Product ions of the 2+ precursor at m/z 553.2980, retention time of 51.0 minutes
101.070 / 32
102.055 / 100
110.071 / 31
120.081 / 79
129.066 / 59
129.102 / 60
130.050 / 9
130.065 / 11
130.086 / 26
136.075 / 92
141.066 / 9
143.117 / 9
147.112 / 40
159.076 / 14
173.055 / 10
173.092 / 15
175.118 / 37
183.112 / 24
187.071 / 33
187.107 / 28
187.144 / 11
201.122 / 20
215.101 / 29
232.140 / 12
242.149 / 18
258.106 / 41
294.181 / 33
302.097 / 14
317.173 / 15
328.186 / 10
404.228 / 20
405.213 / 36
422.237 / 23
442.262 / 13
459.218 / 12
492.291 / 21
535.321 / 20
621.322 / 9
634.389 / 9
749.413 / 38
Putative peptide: AGEVDVIQFK, probability 99%
Modifications: none
Chemical formula: C50H80N12O16
Monoisotopic mass: 1104.5815 Da
Intensity explained: 56%
Bond coverage: 8 of 9
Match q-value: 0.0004
From protein: Solute-binding protein family 5 domain-containing protein (HMPREF9195_01701, A0AA87NNS8)
Position in protein: 285-294
Order taken from the database: A1-G2
Ion assignments: 101.070 a2, 102.055 immonium E, 120.081 immonium F, 129.066 b2, 129.102 y1-H2O, 130.086 y1-NH3, 147.112 y1, 258.106 b3, 294.181 y2, 328.186 int DVI, 404.228 y3-H2O, 405.213 y3-NH3, 422.237 y3, 535.321 y4, 634.389 y5, 749.413 y6

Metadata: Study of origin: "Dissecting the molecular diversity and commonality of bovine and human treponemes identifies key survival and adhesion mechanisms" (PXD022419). Conditions of this sample: material: cell pellet. Enzyme used for proteolysis: trypsin. The instrument used was Q Exactive.